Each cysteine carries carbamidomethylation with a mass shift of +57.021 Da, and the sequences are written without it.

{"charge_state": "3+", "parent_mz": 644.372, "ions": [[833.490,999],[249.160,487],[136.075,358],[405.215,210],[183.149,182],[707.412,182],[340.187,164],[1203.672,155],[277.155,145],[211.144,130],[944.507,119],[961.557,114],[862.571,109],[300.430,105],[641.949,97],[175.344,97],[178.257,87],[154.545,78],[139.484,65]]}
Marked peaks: 136.08 is imm Y | 183.15 is internal LP-CO | 211.14 is internal LP | 249.16 is a2 | 277.16 is b2 | 340.19 is internal PIE | 405.22 is b3 | 707.41 is y12++ | 833.49 is y7 | 961.56 is y8 | 1203.67 is y10
ID: YLQLPIEIQPVNTFKK - 0.90
Monoisotopic mass: 1930.0928 Da
Share of listed intensity explained: 80%
Backbone bonds with an ion: 6 of 15
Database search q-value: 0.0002
Protein match: Glutathione S-transferase 1-like (LOC113502990, A0A7E5WIQ1)
Species: Trichoplusia ni

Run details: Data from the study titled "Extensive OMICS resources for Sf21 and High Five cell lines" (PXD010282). The study's record names Spodoptera frugiperda and Trichoplusia ni. Recorded for this sample: strain: High Five; material: cells; extract: tryptic peptides, high pH reversed-phase prefractionated; method: MaxQuant Andromeda peak list, HCD FTMS. Digest: trypsin. Processing: isotope clusters collapsed and converted to charge 1; other peaks left as measured.